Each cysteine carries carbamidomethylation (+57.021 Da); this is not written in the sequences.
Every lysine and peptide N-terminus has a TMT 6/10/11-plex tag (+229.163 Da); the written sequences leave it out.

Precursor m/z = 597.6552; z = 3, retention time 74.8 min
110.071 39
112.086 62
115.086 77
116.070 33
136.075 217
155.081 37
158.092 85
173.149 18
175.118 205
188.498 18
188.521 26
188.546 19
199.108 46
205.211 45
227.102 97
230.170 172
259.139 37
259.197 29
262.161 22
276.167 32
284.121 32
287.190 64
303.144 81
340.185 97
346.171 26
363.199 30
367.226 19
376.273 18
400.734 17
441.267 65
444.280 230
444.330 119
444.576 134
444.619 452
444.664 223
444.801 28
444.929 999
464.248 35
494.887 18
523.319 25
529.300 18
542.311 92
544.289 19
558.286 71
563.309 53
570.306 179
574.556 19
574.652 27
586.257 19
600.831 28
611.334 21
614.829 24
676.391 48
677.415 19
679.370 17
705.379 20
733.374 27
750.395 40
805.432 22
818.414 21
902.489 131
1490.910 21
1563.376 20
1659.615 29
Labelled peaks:
y(1) +R 175.12
y(2) +T 276.17
y(3) +S 363.20
y(4) +T 464.25
y(5) +V 563.31
y(6) +L 676.39
y(7) +E 805.43
y(8) +P 902.49
y(10) 2+ +YR 611.33
b(1) +G 287.19
b(3) +PG 441.27
b(4) +E 570.31
b(5) +Y 733.37
b(8) 2+ +RPE 558.29
b(9) 2+ +L 614.83
y(1)-NH3 158.09
y(2)-NH3 259.14
y(3)-NH3 346.17
a(1) 259.20
a(4) 542.31
a(5) 705.38
int. PGE 284.12
int. PEL 340.19
imm R-NH3 112.09
imm Y 136.08
whole tag 230.17
Ranking:
1) GPGEYRPELVTSTR - 99%
Modified residues: only the fixed ones; Calculated mass: 1789.9526 Da; Precursor mass error: -4.9 ppm; Explained intensity: 37%; Bond coverage: 12 of 13; Source protein: Tripartite motif containing 35-30 (cimap1b, A0A671YE86); Protein positions: 219-232; Neutral mass: 1789.944 Da; Termini: one end was not made by the enzyme; Residues the ladder does not order: P2-G3

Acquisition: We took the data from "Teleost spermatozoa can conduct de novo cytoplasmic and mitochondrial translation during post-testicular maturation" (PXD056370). Sampled organism(s): Sparus aurata. Proteolysis: trypsin. Ions fragmented via HCD.